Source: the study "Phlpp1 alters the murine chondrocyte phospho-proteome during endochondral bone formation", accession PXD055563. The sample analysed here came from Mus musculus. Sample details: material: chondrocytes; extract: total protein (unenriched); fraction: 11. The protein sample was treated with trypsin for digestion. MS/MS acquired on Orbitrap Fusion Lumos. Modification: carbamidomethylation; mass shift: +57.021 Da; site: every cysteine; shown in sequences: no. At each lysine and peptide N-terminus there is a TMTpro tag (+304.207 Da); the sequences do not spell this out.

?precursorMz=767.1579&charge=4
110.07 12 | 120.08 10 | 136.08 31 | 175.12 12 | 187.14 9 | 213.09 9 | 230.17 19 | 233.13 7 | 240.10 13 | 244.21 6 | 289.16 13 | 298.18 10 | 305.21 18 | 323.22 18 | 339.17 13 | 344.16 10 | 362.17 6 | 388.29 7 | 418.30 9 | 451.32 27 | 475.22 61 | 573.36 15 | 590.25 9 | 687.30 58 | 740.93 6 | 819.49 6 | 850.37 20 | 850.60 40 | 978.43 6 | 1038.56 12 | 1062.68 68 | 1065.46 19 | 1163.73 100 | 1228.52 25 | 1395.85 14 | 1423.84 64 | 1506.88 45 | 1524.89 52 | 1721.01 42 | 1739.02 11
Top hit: LKPDTPYTITVYSQYPDGEGGR - 0.99
Modified residues: only the fixed ones | Calculated mass: 3064.6003 Da | Bond coverage: 17 of 21 | Precursor neutral mass: 3064.602 Da
Interpreted peaks: 175.12 y1+; 289.16 y3+; 475.22 y5+; 590.25 y6+; 687.30 y7+; 344.16 y7++; 850.37 y8+; 978.43 y9+; 1065.46 y10+; 1228.52 y11+; 418.30 b1+; 850.60 b2+; 1062.68 b4+; 1163.73 b5+; 1423.84 b7+; 1524.89 b8+; 819.49 b9++; 1739.02 b10+; 573.36 b5-H2O++; 1506.88 b8-H2O+; 1721.01 b10-H2O+; 1395.85 a7+; 213.09 PD internal; 362.17 TPY internal; 136.08 Y immonium; 305.21 intact tag